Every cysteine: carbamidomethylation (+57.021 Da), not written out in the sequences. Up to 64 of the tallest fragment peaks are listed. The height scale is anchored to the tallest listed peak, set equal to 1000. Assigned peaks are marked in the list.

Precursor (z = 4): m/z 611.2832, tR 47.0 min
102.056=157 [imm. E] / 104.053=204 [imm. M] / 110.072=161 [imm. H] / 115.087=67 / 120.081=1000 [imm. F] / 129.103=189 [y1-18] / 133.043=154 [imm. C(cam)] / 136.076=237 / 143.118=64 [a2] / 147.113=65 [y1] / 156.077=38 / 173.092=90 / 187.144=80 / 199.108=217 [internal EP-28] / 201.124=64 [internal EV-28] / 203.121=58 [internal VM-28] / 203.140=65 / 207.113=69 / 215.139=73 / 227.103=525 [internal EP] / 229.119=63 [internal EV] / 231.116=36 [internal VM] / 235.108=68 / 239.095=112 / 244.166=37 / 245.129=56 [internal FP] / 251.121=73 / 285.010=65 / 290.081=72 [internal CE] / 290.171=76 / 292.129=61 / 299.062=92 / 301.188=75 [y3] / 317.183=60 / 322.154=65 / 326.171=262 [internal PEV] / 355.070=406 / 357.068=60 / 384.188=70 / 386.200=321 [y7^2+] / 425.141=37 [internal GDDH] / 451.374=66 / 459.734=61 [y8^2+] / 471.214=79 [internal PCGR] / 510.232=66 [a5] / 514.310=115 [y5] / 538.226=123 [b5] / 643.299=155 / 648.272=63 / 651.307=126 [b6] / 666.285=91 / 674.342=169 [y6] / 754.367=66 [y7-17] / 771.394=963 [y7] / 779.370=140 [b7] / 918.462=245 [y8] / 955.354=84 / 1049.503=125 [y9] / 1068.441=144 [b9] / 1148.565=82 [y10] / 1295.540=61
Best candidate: LGDDHLQCEPEVMFPCGRPGK 99%
PTMs: only the fixed ones
Molecular formula: C103H160N30O33S3
Mass error: +4.5 ppm
Cleavages seen: 12 of 20
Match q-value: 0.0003
Protein: Vitamin K-dependent protein C (PROC, A0A5F5PZL5)
Taxon: Equus caballus
Stretches of unproven order: L1-H5, C8-E9, P10-E11, G17-R18, P19-G20

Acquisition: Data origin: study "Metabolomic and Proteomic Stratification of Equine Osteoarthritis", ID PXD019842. The sample analysed here came from Equus caballus. The sample: material: synovial fluid; extract: ProteoMiner depleted. Proteolysis was carried out with trypsin. The mass spectrometer used for acquisition was Q Exactive.